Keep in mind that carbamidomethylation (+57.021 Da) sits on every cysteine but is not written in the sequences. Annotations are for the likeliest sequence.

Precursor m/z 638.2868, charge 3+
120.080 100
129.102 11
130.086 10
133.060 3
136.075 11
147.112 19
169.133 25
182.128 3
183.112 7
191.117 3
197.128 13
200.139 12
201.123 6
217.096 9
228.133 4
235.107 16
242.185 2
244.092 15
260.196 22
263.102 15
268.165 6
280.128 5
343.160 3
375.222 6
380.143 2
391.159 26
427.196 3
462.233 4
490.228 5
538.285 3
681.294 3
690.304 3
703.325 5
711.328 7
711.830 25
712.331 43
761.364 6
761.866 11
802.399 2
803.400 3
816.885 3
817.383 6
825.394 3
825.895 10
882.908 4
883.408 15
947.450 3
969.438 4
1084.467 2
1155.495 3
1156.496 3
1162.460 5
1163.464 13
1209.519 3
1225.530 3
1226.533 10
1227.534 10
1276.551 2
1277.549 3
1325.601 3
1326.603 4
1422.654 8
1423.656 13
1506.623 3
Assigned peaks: 147.112 y1, 260.196 y2, 375.222 y3, 538.285 y4, 802.399 y6, 1156.496 y10, 1227.534 y11, 1326.603 y12, 1423.656 y13, 712.331 y13^2, 761.866 y14^2, 825.895 y15^2, 883.408 y16^2, 263.102 b2, 391.159 b3, 490.228 b4, 129.102 y1-18, 130.086 y1-17, 1209.519 y11-18, 703.325 y13-18^2, 816.885 y15-18^2, 817.383 y15-17^2, 235.107 a2, 169.133 int VP-28, 197.128 int VP, 228.133 int QV, 120.080 immonium F, 136.075 immonium Y
Best candidate: FDQVPVAADGSYTYDLK and an aluminium ion in place of three protons (+23.958 Da), position not fixed by the fragments (90%)
Protein's organism: Nitrososphaera viennensis; Observed mass: 1911.839 Da

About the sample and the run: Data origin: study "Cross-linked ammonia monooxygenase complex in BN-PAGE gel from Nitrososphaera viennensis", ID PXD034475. The sample was sourced from Nitrososphaera viennensis EN76. Sample conditions: strain: EN76; material: membrane protein complex (ammonia monooxygenase band); treatment: DSSO cross-linking; medium: freshwater medium with ammonium chloride and pyruvate, continuous culture; extract: DDM membrane extract, BN-PAGE band 7. Digested with trypsin. Setup: Q Exactive HF, HCD.